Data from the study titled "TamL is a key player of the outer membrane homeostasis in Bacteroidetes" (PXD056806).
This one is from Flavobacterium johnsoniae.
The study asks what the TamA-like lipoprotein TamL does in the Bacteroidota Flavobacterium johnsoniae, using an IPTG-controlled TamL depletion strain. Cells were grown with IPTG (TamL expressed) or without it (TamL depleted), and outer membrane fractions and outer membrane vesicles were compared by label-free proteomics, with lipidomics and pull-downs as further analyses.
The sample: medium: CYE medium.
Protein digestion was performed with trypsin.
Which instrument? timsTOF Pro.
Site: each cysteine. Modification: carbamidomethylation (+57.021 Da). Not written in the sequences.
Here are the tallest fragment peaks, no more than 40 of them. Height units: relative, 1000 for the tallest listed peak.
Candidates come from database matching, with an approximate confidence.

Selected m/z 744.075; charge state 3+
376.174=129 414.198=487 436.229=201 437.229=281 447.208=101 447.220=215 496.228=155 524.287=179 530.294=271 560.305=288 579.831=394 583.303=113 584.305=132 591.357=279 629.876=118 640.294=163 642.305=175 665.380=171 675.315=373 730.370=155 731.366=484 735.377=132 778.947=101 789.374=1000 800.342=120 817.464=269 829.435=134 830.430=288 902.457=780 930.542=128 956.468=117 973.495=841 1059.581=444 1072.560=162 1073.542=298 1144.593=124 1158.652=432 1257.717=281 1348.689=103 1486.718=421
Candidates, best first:
  LLINHPEIEVVAINDIADNK: 99%
Modifications: none; Elemental formula: C99H164N26O32; Calculated monoisotopic mass: 2229.2005 Da; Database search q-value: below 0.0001; Protein: Glyceraldehyde 3-phosphate dehydrogenase (SAMN05444388_103213, A0A1M5KU26); Protein's organism: Flavobacterium johnsoniae; Residues the ladder does not order: L1-H5, P6-E7, N14-D15, A17-K20
Assigned peaks:
| m/z | ion |
|---|---|
| 447.220 | y4 |
| 530.294 | b9^2+ |
| 560.305 | y5 |
| 579.831 | b10^2+ |
| 591.357 | b5 |
| 789.374 | y7 |
| 817.464 | b7 |
| 902.457 | y8 |
| 930.542 | b8 |
| 956.468 | y9-17 |
| 973.495 | y9 |
| 1059.581 | b9 |
| 1072.560 | y10 |
| 1158.652 | b10 |
| 1257.717 | b11 |
Probable second peptide in the scan: GVADANQVFFGFGR/2 at m/z 742.86, with b5 414.198, y4 436.229, y6 730.370, y7 829.435